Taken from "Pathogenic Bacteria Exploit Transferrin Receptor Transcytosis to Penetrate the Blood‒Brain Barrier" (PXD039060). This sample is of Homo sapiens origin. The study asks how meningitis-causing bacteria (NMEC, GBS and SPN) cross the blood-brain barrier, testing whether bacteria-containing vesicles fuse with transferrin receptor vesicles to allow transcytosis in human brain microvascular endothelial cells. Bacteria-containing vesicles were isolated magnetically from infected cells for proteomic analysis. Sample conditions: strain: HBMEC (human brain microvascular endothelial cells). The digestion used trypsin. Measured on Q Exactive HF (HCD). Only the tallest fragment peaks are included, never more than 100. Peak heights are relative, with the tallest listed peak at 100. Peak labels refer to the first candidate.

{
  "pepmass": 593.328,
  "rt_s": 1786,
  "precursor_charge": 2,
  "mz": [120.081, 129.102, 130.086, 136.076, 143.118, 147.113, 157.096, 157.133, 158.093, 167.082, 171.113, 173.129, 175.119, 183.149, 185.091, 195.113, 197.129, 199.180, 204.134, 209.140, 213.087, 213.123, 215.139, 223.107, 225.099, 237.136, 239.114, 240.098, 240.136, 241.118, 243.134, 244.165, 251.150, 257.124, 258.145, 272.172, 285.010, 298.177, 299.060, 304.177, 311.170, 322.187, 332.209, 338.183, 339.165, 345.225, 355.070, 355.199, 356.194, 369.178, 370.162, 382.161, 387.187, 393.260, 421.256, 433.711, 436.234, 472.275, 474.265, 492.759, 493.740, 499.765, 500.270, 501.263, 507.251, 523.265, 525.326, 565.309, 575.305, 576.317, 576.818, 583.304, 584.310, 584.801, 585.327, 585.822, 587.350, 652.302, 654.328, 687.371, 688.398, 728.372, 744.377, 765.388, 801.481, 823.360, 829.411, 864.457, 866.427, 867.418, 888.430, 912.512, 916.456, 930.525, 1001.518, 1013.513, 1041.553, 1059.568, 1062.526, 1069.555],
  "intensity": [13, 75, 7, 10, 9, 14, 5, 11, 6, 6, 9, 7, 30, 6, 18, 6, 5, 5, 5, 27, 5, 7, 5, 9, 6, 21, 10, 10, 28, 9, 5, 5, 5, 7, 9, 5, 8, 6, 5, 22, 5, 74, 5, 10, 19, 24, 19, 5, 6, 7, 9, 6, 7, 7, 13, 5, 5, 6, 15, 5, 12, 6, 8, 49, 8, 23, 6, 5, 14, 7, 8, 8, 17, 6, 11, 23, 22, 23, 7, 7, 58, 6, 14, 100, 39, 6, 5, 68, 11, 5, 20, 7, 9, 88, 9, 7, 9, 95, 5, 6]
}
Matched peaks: 175.119 = y1, 436.234 = y4, 523.265 = y5, 652.302 = y6, 765.388 = y7, 1001.518 = y9, 501.263 = y9^2+, 322.187 = b3, 421.256 = b4, 864.457 = b9, 158.093 = y1-NH3, 304.177 = b3-H2O, 157.133 = a2, 393.260 = a4, 387.187 = int. LESG, 120.081 = immonium F
Assignment: ALHVLESGGFR
P(correct): 90%
Alternative assignments: none in contention
Mods: none | Formula: C53H84N16O15 | Theoretical neutral mass: 1184.6302 Da | Share of listed intensity explained: 30% | Bond coverage: 8 of 10 | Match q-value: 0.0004 | Source protein: Pyrroline-5-carboxylate reductase 1, mitochondrial (PYCR1, P32322) | Protein's organism: Homo sapiens | Termini: one end was not made by the enzyme | Stretches of unproven order: A1-L2